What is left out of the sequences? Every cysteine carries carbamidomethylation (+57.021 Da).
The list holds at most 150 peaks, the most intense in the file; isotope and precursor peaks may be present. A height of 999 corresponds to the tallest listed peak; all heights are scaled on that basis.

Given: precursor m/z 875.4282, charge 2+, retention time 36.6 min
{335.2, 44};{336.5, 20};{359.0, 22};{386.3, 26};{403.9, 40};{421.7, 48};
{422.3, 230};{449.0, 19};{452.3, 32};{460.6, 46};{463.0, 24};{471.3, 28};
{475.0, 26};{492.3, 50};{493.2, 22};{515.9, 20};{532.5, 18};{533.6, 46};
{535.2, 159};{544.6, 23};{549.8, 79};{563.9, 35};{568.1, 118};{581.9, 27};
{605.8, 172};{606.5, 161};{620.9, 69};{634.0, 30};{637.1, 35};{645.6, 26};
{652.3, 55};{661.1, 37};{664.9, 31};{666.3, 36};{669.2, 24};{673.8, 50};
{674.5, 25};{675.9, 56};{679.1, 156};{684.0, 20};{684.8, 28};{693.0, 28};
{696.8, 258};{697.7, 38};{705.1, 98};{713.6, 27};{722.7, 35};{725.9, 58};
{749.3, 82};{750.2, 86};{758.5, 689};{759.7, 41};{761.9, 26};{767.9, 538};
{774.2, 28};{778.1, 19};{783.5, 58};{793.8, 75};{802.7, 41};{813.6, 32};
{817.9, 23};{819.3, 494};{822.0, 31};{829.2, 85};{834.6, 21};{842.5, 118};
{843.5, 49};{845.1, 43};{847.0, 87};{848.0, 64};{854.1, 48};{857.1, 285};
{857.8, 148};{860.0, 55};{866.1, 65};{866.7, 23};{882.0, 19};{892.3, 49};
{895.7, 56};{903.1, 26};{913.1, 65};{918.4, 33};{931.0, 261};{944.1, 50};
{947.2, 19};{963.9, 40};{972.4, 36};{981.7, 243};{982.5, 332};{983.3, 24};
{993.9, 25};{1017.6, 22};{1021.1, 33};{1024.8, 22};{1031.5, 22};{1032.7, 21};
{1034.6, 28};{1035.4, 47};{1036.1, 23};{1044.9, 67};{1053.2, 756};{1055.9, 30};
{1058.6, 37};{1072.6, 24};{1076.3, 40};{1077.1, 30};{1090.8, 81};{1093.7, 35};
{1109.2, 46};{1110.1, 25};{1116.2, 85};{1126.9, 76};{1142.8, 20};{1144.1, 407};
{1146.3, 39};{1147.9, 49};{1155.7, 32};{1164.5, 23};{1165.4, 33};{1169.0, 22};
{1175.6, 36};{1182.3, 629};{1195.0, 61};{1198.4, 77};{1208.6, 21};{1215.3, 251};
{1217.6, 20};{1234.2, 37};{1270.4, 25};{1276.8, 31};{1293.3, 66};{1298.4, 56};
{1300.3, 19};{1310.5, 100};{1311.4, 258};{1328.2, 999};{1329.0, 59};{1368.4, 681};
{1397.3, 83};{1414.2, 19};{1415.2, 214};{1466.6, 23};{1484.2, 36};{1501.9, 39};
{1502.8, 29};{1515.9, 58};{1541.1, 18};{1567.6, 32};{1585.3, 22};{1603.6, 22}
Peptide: YAFGEEAYNVAISSTK, very strong
Share of listed intensity explained: 60%
Cleavages seen: 13 of 15
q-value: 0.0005
Protein: 3-oxoacyl-[acyl-carrier-protein] synthase 2 (C8U37_10974, A0A2T5IKG9)
Species: Trichococcus patagoniensis
Order not fixed by the main ion series: Y1-A2, S14-T15
Peak labels: b12 (1328.2) | y10 (1053.2) | y14++ (758.5) | y13 (1368.4) | y11 (1182.3) | b7 (767.9) | y8 (819.3) | b10 (1144.1) | y9 (982.5) | b8 (931.0) | y12 (1311.4) | b6 (696.8) | b11 (1215.3) | b13 (1415.2) | y5 (535.2) | b6-H2O (679.1) | b5 (568.1) | b12-H2O (1310.5) | y7 (705.1) | b7-H2O (750.2) | a10 (1116.2) | b13-H2O (1397.3) | y14-H2O++ (749.3) | b11-NH3 (1198.4) | b8-H2O (913.1) | b12 isotope (1329.0) | y10-H2O (1035.4) | b6 isotope (697.7) | y11-NH3 (1165.4) | y9 isotope (983.3) | b15 (1603.6)

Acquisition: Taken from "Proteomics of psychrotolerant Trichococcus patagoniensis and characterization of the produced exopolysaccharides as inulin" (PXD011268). organism=Trichococcus patagoniensis. Experimental condition: strain: DSM 18806T; material: cells; treatment: growth at 30 °C; extract: French press lysate, in-gel tryptic digest; fraction: gel slice b. enzyme=trypsin. Fragmentation was carried out by CID, with LTQ Orbitrap as the instrument. MS2 resolution: low (0.5 m/z tolerance).